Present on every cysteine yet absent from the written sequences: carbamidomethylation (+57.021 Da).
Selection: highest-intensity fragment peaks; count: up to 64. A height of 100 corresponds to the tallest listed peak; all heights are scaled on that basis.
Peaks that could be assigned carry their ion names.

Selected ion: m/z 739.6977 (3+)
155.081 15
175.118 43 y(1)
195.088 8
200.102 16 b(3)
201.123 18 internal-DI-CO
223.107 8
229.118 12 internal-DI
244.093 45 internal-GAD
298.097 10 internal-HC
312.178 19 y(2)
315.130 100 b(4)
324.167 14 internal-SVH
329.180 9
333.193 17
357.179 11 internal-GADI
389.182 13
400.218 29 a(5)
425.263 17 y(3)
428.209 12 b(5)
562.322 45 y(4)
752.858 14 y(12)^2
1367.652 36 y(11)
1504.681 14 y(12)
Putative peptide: AGADIVSVHCEQSSTIHLHR - 90%
Calculated mass: 2216.0756 Da
Precursor mass error: -2.0 ppm
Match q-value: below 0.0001
Observed mass: 2216.071 Da

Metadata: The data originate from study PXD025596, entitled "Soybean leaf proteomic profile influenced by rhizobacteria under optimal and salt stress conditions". The analysed material came from Glycine max. The peptides come from proteins digested with trypsin. Measurements were performed with Q Exactive HF as the instrument.